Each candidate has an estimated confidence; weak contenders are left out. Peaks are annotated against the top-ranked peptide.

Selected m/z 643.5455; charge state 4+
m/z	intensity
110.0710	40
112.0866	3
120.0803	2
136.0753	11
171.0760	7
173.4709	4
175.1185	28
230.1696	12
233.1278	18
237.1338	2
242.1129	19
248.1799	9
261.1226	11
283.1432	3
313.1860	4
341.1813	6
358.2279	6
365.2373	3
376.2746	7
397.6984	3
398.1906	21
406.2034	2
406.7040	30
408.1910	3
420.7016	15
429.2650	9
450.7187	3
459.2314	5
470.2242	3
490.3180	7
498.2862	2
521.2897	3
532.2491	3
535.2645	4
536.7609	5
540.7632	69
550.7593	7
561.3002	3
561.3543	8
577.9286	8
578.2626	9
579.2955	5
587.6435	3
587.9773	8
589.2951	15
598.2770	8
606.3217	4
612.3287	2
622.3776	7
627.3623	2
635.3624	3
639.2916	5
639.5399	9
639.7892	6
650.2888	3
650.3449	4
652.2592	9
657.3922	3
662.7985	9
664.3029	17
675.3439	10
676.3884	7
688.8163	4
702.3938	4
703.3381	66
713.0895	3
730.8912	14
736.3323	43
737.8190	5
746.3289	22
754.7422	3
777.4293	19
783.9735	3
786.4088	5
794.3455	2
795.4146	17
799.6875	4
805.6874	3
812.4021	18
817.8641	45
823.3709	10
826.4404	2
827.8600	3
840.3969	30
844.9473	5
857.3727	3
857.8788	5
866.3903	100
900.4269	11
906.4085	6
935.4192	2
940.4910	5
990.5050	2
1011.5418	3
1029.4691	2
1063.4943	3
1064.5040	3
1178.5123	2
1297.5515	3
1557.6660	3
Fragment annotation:
175.1185: y1
664.3029: y5
459.2314: y7^2
540.7632: y8^2
598.2770: y9^2
662.7985: y10^2
736.3323: y11^2
817.8641: y12^2
866.3903: y13^2
577.9286: y13^3
358.2279: b1
429.2650: b2
589.2951: b3
703.3381: b4
840.3969: b5
420.7016: b5^2
550.7593: b7^2
688.8163: b9^2
746.3289: b10^2
827.8600: b11^2
799.6875: b17^3
900.4269: y7-NH3
450.7187: y7-NH3^2
1063.4943: y8-NH3
532.2491: y8-NH3^2
1178.5123: y9-NH3
857.8788: y13-NH3^2
823.3709: b5-NH3
737.8190: b10-NH3^2
561.3002: a3
675.3439: a4
812.4021: a5
639.2916: p-NH3^4
233.1278: int. PY-CO
261.1226: int. PY
408.1910: int. PYF
652.2592: int. PYFED
110.0710: immonium H
112.0866: immonium R-NH3
120.0803: immonium F
136.0753: immonium Y
230.1696: tag ion
578.2626: y13^3 M+1
639.5399: p-NH3^4 M+1
639.7892: p-NH3^4 M+2
1064.5040: y8-NH3 M+1
Peptide: [TMT6plex]-QAC[Carbamidomethyl]NHPYFEDYPRPNYDR 0.99
Mods: a TMT 6/10/11-plex tag on the N-terminus and carbamidomethylation on C3 | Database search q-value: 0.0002 | Protein match: Cyclin-dependent kinase 1 (CTHT_0041820, G0SAC8) | Residues: 300-317 | Taxon: Chaetomium thermophilum | Measured neutral mass: 2570.153 Da | Order not fixed by the main ion series: P12-R13, P14-D17

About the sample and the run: Sampled organism(s): Thermochaetoides thermophila. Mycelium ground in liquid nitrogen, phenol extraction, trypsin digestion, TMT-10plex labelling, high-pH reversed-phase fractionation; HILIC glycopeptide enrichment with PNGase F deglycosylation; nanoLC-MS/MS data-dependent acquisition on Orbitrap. The digest was prepared with trypsin. Instrument = Q Exactive Plus; fragmentation = HCD.